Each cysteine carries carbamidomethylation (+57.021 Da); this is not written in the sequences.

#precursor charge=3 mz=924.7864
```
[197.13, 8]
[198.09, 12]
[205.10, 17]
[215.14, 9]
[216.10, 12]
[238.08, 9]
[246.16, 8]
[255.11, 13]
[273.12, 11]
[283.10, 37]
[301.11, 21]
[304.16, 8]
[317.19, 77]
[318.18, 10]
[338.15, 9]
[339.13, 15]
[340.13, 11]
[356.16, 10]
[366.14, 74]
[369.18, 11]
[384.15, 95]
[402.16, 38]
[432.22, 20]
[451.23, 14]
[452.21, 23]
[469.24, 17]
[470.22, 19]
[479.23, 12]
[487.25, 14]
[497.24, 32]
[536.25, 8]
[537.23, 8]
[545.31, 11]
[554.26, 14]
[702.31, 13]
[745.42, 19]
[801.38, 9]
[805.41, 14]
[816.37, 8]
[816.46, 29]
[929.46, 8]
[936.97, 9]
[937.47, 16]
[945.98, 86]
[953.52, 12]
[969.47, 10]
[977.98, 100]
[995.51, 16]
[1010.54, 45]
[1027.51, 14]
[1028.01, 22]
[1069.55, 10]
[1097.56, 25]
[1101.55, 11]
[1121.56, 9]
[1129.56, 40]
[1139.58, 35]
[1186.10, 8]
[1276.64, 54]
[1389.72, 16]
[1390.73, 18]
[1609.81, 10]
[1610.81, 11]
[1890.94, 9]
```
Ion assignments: 246.16 -> y2 +AR | 317.19 -> y3 +A | 432.22 -> y4 +D | 545.31 -> y5 +I | 745.42 -> y7 +SL | 816.46 -> y8 +A | 953.52 -> y9 +H | 1010.54 -> y10 +G | 1139.58 -> y11 +E | 1276.64 -> y12 +H | 1389.72 -> y13 +L | 1609.81 -> y15 +GY | 805.41 -> y15^2 | 929.46 -> y17^2 +TM(ox) | 977.98 -> y18^2 +P | 1027.51 -> y19^2 +V | 1129.56 -> y21^2 +GF | 1186.10 -> y22^2 +I | 301.11 -> b3 +EGN | 402.16 -> b4 +T | 1890.94 -> y18-64 | 945.98 -> y18-64^2 | 969.47 -> y18-17^2 | 995.51 -> y19-64^2 | 1097.56 -> y21-64^2 | 283.10 -> b3-18 | 384.15 -> b4-18 | 497.24 -> b5-18 | 554.26 -> b6-18 | 702.31 -> b7-17 | 801.38 -> b8-17 | 273.12 -> a3 | 197.13 -> int(VP) | 198.09 -> int(NT-18) | 205.10 -> int(GF) | 215.14 -> int(TI) | 216.10 -> int(NT) | 304.16 -> int(GFV) | 318.18 -> int(IGF) | 1028.01 -> y19^2 13C | 1390.73 -> y13 13C | 1610.81 -> y15 13C
Top candidate: EGNTIGFVPTM(ox)GYLHEGHASLIDAAR
Estimated confidence: 0.99
PTMs: oxidation on M11
Error: +1.3 ppm
Share of listed intensity explained: 76%
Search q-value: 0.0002
Order taken from the database: E1-N3, G6-F7, T10-M11, G12-Y13, S20-L21, A25-R26

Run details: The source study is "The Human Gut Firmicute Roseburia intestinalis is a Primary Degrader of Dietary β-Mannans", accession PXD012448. In terms of species, the sample is from Roseburia intestinalis L1-82. The study asks how the gut Firmicute Roseburia intestinalis degrades dietary β-mannans. Cultures grown on YCFA with glucose or acetylated galactoglucomannan (AcGGM) as sole carbon source were compared by label-free proteomics of gel-fractionated proteins. The sample: strain: L1-82; genome: PRJNA30005; medium: YCFA with 0.5% acetylated galactoglucomannan; time: mid-exponential phase. Protease for the digest: trypsin. Recorded with HCD fragmentation (instrument: Q Exactive).